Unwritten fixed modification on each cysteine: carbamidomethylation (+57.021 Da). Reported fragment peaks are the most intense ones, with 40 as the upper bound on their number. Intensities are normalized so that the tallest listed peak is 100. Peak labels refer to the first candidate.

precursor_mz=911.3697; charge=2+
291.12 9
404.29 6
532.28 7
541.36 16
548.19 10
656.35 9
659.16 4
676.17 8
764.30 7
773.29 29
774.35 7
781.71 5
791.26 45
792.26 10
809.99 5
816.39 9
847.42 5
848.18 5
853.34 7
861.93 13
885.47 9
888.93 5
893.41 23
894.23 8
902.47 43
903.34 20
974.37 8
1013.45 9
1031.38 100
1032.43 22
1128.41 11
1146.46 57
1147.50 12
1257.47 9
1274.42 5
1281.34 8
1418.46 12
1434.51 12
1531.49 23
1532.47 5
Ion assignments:
291.12 → y3
404.29 → y4
541.36 → y5
656.35 → y6
816.39 → y7
903.34 → y8
974.37 → y9
1031.38 → y10
1146.46 → y11
1274.42 → y12
1434.51 → y13
781.71 → y14^2
861.93 → y15^2
548.19 → b4
676.17 → b5
791.26 → b6
1281.34 → b11
1418.46 → b12
1531.49 → b13
809.99 → b14^2
1013.45 → y10-H2O
1128.41 → y11-H2O
1257.47 → y12-NH3
659.16 → b5-NH3
773.29 → b6-H2O
902.47 → precursor-H2O^2
792.26 → b6 iso1
1032.43 → y10 iso1
1147.50 → y11 iso1
1532.47 → b13 iso1
Proposed peptide: VCQCQN(+0.98)GASCDHISGK 99%
Modified residues: deamidation on N6 | Molecular formula: C69H112N24O28S3 | Monoisotopic mass: 1820.7240 Da | Matched intensity: 87% | Bonds covered: 14 of 15 | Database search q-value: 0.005 | Observed mass: 1820.725 Da | Order not fixed by the main ion series: G15-K16

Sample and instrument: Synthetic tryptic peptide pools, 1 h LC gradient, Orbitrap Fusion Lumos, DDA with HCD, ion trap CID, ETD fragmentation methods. Sample conditions: run type: standard; material: synthetic tryptic peptide pool. The experiment used CID for fragmentation. MS2 resolution: low (0.5 m/z tolerance). These are synthetic peptides, not a digest.